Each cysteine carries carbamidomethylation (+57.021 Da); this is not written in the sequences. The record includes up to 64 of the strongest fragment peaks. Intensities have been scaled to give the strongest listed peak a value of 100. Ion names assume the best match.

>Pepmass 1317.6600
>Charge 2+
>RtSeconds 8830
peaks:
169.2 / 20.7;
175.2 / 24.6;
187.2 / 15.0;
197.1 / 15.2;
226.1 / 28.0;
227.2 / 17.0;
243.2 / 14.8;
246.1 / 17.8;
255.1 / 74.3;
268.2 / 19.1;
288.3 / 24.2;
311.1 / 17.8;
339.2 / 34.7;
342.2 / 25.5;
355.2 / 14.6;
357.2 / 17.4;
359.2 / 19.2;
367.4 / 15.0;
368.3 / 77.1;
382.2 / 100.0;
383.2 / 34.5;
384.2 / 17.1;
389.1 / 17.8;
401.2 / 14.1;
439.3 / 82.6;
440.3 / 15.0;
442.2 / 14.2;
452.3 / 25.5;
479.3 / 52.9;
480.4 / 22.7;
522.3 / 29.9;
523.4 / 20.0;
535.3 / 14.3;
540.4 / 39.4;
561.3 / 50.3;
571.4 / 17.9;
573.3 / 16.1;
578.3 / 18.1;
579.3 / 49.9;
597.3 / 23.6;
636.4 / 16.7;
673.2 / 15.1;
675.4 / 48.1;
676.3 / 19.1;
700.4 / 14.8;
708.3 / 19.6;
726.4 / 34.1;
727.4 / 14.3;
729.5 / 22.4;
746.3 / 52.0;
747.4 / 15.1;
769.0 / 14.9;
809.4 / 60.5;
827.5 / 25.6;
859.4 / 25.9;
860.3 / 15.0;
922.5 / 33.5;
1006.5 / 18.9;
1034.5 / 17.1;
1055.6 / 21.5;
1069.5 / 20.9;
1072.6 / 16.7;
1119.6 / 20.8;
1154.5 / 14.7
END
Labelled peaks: y2 +VK (246.1); y5 +GEE (561.3); y6 +N (675.4); y7 +A (746.3); y8 +I (859.4); y9 +M[+15.9949] (1006.5); y10 +L (1119.6); b2 +[+26.0157]-LD (255.1); b3 +I (368.3); b4 +A (439.3); b5 +T (540.4); b6 +G (597.3); b7 +E (726.4); b8 +T (827.5); b10 +IE (1069.5); y3-H2O (357.2); b5-H2O (522.3); b6-H2O (579.3); b7-H2O (708.3); b8-H2O (809.4); b9-H2O (922.5); b4 13C (440.3); y6 13C (676.3); b7 13C (727.4); y7 13C (747.4); y8 13C (860.3)
Candidate peptides: {"[+26.0157]-LDIATGETIEFAEVLM[+15.9949]IANGEEVK": "90%"}
Modified residues: an acetaldehyde adduct on the N-terminus and oxidation on M16
Calculated mass: 2633.3146 Da
Precursor error: -3.5 ppm
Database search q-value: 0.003
Order not shown by the fragments: L1-D2, I9-E10, F11-V14, G20-E22, V23-K24

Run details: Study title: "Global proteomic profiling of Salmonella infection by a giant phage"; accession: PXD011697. Sample details: organism: Salmonella enterica serovar Typhimurium; material: cells; medium: M9CA medium with glucose. Digestion was done with trypsin. The spectra were recorded on Orbitrap Fusion Lumos. Fragment tolerance: 0.5 m/z.